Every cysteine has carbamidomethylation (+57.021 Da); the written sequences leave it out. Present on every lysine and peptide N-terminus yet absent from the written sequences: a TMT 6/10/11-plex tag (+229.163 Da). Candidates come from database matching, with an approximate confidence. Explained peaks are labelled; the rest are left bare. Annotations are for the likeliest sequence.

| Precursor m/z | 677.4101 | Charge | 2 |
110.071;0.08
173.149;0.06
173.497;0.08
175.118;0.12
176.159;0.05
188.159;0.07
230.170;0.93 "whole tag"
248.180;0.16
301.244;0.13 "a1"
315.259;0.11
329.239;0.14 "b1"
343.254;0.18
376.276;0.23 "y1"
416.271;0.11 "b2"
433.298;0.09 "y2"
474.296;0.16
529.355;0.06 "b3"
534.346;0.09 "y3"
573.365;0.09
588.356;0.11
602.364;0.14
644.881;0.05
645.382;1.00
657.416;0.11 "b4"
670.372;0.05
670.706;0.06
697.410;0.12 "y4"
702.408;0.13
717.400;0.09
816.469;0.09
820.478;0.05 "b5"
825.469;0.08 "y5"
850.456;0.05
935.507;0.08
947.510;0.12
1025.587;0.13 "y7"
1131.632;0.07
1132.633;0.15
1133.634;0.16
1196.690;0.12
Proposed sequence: VSLQYTGK, very strong
Modifications: only the fixed ones
Chemical formula: C56[13C]8H106N12[15N]2O17
Monoisotopic mass: 1352.8069 Da
Error: -1.0 ppm
Matched intensity: 38%
Backbone bonds with an ion: 7 of 7
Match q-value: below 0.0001

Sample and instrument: The analysed material came from Sus scrofa domesticus. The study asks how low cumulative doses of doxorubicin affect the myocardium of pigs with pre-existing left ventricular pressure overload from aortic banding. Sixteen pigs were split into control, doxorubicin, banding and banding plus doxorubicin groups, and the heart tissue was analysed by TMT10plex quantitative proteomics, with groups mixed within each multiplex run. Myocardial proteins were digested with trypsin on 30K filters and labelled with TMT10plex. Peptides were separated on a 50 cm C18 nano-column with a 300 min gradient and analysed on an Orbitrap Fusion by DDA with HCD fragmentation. Sample conditions: strain: Large White; material: myocardial tissue. Cleavage enzyme: trypsin. Fragmentation was carried out by HCD, with Orbitrap Fusion as the instrument.